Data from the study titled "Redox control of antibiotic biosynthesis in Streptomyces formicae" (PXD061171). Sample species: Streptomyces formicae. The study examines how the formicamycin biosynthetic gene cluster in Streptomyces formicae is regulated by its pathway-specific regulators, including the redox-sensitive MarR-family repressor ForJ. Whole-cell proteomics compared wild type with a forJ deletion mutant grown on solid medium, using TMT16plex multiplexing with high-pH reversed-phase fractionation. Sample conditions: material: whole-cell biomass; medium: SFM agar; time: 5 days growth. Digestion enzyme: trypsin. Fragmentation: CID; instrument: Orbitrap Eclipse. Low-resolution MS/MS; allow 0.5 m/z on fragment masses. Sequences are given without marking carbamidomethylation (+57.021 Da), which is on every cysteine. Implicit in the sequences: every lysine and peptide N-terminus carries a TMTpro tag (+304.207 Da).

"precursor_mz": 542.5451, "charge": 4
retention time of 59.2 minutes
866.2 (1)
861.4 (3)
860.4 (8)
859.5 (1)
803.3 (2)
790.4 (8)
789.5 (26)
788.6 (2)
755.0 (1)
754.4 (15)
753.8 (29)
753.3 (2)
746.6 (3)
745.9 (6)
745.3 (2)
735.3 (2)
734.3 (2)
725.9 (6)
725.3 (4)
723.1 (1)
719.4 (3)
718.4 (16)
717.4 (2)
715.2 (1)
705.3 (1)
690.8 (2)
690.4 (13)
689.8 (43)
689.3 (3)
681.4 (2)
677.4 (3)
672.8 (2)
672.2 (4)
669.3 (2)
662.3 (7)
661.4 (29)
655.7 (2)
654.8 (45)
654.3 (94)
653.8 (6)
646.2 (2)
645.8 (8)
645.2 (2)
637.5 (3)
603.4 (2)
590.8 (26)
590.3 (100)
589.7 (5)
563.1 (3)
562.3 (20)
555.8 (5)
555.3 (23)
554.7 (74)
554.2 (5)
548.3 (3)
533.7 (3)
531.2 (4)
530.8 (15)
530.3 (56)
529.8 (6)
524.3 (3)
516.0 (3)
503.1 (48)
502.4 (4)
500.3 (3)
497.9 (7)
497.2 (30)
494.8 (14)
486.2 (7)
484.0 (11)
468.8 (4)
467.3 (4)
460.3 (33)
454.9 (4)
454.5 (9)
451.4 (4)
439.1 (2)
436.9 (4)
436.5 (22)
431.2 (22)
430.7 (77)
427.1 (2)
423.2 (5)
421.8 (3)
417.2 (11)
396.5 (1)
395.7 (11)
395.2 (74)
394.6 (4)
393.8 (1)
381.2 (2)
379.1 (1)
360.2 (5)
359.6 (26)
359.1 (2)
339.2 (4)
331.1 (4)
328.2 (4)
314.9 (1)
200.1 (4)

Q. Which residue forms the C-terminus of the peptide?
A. That is lysine (K).

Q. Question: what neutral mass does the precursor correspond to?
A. Applying (m/z − 1.00728) × 4 yields 2166.151 Da.

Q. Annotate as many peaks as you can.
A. 451.4 y1 | 677.4 y3 | 417.2 y4^2+ | 554.7 y6^2+ | 590.3 y7^2+ | 654.3 y8^2+ | 689.8 y9^2+ | 460.3 y9^3+ | 484.0 y10^3+ | 753.8 y11^2+ | 503.1 y11^3+ | 562.3 b2 | 661.4 b3 | 718.4 b4 | 789.5 b5 | 860.4 b6 | 494.8 b7^2+ | 530.3 b8^2+ | 497.2 y5^2+ or y11-18^3+ | 563.1 b2 isotope | 662.3 b3 isotope | 719.4 b4 isotope | 790.4 b5 isotope | 861.4 b6 isotope

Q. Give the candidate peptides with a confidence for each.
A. WAVGAAQADCRPEK, confident

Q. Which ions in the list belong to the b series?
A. b2, b3, b4, b5, b6, b7 and b8.

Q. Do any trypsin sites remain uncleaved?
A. None present.